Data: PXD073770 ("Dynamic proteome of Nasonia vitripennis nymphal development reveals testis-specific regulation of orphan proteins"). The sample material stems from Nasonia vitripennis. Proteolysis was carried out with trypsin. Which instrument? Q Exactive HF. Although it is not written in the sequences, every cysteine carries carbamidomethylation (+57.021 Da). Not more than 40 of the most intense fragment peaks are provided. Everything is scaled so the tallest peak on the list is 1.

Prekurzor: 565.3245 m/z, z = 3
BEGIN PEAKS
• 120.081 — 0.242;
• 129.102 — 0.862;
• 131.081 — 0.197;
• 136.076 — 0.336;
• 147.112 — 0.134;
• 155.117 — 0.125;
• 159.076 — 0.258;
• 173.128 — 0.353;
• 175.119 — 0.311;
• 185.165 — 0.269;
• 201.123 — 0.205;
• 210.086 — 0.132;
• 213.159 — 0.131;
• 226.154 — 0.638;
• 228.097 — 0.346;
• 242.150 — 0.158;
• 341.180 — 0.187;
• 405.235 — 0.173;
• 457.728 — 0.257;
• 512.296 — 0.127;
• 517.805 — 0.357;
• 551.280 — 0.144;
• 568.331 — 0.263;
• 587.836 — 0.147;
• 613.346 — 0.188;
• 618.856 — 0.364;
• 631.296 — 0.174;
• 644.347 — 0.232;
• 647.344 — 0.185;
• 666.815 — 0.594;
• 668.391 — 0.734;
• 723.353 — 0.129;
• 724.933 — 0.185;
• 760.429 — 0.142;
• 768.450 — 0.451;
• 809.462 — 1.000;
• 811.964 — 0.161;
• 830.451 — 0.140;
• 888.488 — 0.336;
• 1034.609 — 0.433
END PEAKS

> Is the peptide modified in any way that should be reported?
None to report.

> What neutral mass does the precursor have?
A neutral mass of 1692.952 Da follows from (m/z − 1.00728) × 3.

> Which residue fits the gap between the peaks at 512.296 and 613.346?
The separation is 101.050, consistent with threonine (T) at residue mass 101.048.

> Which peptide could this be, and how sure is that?
  ASSIVTTPKPVTTVHR - 99%

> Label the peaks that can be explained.
131.081 a2 | 159.076 b2 | 173.128 internal SI-CO | 175.119 y1 | 185.165 internal IV-CO | 201.123 internal SI | 213.159 internal IV | 226.154 internal PK | 228.097 b3-H2O | 341.180 b4-H2O | 405.235 y7 2+ | 512.296 y4 | 517.805 y9 2+ | 568.331 y10 2+ | 613.346 y5 | 618.856 y11 2+ | 668.391 y12 2+ | 724.933 y13 2+ | 760.429 b15 2+ | 768.450 y14 2+ | 809.462 y7 | 811.964 y15 2+ | 1034.609 y9

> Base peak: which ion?
The peak at m/z 809.462 is y7: the last 7 residues (PVTTVHR), charge 1+.

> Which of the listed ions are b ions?
b2 and b15.